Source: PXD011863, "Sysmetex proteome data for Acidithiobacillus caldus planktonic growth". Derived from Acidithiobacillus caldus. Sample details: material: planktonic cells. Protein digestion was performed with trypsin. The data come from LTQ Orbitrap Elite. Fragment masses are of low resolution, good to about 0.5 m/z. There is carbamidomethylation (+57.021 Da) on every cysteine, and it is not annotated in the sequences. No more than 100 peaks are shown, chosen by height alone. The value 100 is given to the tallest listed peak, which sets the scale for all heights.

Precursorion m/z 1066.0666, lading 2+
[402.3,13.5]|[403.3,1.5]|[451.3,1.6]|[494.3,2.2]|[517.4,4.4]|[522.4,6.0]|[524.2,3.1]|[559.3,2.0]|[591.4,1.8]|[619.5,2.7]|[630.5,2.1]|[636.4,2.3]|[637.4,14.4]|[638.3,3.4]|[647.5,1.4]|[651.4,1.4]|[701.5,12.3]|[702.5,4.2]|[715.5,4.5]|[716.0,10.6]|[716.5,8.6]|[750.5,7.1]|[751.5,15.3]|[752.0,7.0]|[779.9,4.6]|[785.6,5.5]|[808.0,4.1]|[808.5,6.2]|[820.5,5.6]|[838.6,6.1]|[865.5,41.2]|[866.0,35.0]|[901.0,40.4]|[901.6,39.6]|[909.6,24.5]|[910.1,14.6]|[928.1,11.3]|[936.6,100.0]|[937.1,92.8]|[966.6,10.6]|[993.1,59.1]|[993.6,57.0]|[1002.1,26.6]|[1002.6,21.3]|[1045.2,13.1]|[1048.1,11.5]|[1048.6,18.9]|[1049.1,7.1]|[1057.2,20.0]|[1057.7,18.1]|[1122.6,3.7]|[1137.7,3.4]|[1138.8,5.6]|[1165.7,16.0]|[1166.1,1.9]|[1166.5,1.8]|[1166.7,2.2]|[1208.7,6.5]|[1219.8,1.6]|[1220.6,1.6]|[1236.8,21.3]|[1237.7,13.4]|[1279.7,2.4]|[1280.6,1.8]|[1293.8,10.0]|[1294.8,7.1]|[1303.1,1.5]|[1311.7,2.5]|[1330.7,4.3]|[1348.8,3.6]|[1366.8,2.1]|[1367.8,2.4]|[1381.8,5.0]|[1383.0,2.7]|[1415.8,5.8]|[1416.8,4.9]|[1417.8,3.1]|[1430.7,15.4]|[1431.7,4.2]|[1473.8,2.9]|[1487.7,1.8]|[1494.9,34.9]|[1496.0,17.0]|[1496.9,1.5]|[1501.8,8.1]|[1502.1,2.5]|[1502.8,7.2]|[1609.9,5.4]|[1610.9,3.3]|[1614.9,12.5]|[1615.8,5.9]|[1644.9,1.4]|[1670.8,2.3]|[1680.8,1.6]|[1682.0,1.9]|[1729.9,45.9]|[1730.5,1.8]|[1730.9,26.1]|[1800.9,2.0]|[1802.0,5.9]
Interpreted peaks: 402.3: y4, 517.4: y5 +D, 630.5: y6 +L, 701.5: y7 +A, 838.6: y8 +H, 966.6: y10 +AG, 1138.8: y12 +TA, 1381.8: y14 +SR, 1494.9: y15 +L, 1609.9: y16 +D, 909.6: y18^2 +HA, 451.3: b4, 522.4: b5 +A, 637.4: b6 +D, 750.5: b7 +L, 993.6: b9 +SR, 1165.7: b11 +TA, 1236.8: b12 +A, 1293.8: b13 +G, 1430.7: b14 +H, 716.0: b14^2, 1501.8: b15 +A, 751.5: b15^2, 1614.9: b16 +L, 808.0: b16^2, 1729.9: b17 +D, 865.5: b17^2, 901.0: b18^2 +A, 936.6: b19^2 +A, 993.1: b20^2 +L, 494.3: a5, 1137.7: a11, 1208.7: a12, 1473.8: a15, 1057.2: precursor-18^2, 403.3: y4 13C, 638.3: b6 13C, 702.5: y7 13C, 1237.7: b12 13C, 1383.0: y14 13C, 1431.7: b14 13C, 1496.0: y15 13C, 1610.9: y16 13C, 1615.8: b16 13C
First choice: IAEHADLSRTAAGHALDAALK
Probability correct: 99%
Competing matches: -
Modifications: none | Chemical formula: C91H151N29O30 | Theoretical neutral mass: 2130.1182 Da | Mass error: +0.2 ppm | Cleavages seen: 16 of 20 | Taxon: Acidithiobacillus caldus | Order not fixed by the main ion series: I1-E3, S8-R9, T10-A11